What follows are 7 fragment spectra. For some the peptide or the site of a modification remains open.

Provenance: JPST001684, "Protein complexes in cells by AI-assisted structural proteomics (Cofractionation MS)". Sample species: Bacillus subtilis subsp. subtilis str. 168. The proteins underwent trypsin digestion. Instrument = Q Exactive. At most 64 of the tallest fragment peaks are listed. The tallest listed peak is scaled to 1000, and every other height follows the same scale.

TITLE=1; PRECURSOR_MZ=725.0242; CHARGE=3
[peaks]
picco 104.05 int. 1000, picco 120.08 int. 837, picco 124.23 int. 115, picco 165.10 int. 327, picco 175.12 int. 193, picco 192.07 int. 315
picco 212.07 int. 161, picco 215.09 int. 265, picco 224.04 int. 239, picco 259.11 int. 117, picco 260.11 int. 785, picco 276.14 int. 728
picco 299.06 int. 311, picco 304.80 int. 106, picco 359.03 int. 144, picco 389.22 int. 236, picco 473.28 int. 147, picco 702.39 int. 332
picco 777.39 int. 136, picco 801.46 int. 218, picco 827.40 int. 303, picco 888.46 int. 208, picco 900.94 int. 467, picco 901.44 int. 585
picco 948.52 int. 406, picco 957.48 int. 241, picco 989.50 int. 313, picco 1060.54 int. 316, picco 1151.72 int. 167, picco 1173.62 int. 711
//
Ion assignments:
  104.05 M immonium
  120.08 F immonium
  175.12 y1
  260.11 b3
  276.14 internal QF
  473.28 y4
  702.39 y6
  801.46 y7
  827.40 y14²⁺
  900.94 y15²⁺
  948.52 y8
  957.48 y16²⁺
Peptide call: GAMLFTSHDHQFVQTIANR, probability 90%
Theoretical neutral mass: 2172.0535 Da; Cleavages seen: 8 of 18

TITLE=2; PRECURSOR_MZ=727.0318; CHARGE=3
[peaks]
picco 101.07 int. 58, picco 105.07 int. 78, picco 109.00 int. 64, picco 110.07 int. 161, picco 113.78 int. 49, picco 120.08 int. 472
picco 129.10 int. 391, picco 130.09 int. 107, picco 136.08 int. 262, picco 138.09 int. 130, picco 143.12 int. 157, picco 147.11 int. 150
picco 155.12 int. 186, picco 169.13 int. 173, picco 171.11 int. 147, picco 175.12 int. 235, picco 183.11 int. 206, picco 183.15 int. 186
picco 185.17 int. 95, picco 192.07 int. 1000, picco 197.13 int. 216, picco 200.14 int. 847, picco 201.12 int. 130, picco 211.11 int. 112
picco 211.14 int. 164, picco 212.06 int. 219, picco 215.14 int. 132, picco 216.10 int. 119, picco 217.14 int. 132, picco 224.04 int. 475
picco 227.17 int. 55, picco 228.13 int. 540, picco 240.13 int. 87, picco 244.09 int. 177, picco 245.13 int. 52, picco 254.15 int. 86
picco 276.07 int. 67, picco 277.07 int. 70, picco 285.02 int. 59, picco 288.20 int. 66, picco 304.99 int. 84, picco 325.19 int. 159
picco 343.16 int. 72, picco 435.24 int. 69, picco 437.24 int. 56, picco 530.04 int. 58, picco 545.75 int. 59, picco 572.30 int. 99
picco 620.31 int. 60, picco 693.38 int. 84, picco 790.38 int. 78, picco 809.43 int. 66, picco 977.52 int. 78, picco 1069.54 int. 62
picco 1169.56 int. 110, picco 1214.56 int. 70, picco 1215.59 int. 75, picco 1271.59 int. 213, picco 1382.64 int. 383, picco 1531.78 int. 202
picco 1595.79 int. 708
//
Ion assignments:
  101.07 Q immonium
  110.07 H immonium
  175.12 y1
  200.14 a2
  211.11 b2-NH3
  228.13 b2
  244.09 internal DAG
  288.20 y2
  325.19 internal PVQ
  343.16 b3
  435.24 y3
  437.24 y7²⁺
  572.30 y4
  1271.59 y11
  1382.64 y12-NH3
  1531.78 y14-CH4SO
  1595.79 y14
Peptide call: NLDAGLPVQGPEDSTLHM(ox)IR, probability 99%
Theoretical neutral mass: 2178.0739 Da; Cleavages seen: 9 of 19

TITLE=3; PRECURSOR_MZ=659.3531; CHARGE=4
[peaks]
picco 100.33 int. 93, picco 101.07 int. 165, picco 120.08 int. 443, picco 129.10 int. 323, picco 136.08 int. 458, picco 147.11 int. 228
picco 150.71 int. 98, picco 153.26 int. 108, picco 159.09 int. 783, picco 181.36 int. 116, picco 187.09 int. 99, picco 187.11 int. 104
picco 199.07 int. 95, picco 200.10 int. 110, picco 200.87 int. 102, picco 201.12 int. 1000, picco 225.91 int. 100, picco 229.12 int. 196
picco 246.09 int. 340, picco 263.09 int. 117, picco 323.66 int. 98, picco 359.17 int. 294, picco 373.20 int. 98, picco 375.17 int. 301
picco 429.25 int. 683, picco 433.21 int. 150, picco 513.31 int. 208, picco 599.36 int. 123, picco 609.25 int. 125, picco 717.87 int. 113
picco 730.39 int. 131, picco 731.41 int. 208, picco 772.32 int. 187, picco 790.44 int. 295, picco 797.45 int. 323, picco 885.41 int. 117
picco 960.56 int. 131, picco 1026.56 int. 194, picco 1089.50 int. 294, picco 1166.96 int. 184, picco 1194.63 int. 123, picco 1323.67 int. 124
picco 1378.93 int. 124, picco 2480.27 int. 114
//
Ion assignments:
  101.07 Q immonium
  120.08 F immonium
  129.10 y1-H2O
  147.11 y1
  159.09 W immonium
  513.31 b5
  717.87 y13-NH3²⁺
  790.44 y7
  797.45 b8
  960.56 y9
  1194.63 y11
  1323.67 y12
Peptide call: KGDIVIGNLSWQEFSAVSESALRK, probability 90%
Theoretical neutral mass: 2633.3813 Da; Cleavages seen: 7 of 23

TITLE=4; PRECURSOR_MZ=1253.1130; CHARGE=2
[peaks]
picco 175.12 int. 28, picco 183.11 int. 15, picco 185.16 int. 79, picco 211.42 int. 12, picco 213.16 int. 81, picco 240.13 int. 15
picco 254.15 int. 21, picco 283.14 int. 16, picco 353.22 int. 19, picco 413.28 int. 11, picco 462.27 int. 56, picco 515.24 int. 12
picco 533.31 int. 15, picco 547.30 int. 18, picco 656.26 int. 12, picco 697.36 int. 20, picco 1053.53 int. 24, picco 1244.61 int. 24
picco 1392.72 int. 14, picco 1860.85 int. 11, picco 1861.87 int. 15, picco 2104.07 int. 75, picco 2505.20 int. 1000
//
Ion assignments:
  175.12 y1
  515.24 b5
  547.30 y4
  1244.61 parent-NH3²⁺
  1392.72 y10
  1860.85 y15-NH3
  1861.87 y15-NH3 iso1
  2104.07 y17
  2505.20 parent
Peptide call: GTQDILPGESDRWQFVEQIMR, probability 90%
Theoretical neutral mass: 2504.2118 Da; Cleavages seen: 5 of 20

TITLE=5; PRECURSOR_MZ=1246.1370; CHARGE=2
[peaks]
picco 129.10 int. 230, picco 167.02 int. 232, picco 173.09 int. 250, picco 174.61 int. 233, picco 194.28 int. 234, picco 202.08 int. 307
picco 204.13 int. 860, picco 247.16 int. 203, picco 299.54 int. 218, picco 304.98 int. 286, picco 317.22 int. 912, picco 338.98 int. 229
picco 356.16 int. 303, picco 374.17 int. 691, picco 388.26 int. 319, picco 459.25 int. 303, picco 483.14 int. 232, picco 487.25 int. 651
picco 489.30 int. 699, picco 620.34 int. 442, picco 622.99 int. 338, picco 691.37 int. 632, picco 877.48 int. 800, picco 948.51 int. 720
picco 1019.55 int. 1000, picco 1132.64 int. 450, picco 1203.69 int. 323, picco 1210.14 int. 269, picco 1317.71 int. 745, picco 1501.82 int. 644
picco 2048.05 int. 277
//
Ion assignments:
  129.10 y1-H2O
  173.09 b2
  202.08 internal SN
  204.13 y2
  317.22 y3
  356.16 b4-H2O
  374.17 b4
  388.26 y4
  459.25 a5
  487.25 b5
  489.30 y5
  620.34 y6
  691.37 y7
  877.48 y9
  948.51 y10
  1019.55 y11
  1132.64 y12
  1203.69 y13
  1317.71 y14
  1501.82 y16
Peptide call: ATSNIC[+71.0371]SNQALNALAASVAMTALGK, probability 90%

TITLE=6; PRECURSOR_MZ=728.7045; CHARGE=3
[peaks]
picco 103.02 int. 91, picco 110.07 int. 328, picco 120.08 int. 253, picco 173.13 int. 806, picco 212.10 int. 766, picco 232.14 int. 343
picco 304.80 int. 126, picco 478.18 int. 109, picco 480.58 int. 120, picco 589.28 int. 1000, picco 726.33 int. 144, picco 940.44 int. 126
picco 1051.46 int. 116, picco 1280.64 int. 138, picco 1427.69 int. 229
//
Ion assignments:
  110.07 H immonium
  120.08 F immonium
  173.13 a2
  212.10 internal PN
  232.14 y2
  589.28 y5
  726.33 y6
  940.44 y8
  1427.69 y12
Peptide call: SIPNMTILNLFDVHPMEGR, probability 90%
Theoretical neutral mass: 2183.0867 Da; Cleavages seen: 5 of 18

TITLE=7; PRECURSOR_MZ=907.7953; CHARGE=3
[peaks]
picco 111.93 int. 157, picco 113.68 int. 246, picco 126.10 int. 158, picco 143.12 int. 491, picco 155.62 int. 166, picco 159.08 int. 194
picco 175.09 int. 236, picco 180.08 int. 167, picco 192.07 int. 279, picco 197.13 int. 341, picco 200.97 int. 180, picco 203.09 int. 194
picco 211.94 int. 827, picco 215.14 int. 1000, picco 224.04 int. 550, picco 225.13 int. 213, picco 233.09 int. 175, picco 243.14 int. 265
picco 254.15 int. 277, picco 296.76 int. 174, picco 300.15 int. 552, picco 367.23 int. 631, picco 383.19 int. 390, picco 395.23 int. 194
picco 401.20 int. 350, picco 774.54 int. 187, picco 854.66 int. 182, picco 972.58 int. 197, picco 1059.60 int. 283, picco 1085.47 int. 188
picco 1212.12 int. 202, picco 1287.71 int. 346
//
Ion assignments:
  159.08 a2
  300.15 b3
  383.19 b4-H2O
  401.20 b4
  1059.60 y10
  1287.71 y12
Peptide call: ADLTMAMVNSGETIDLSAIEGIKVDK, probability 60% / other, probability 40%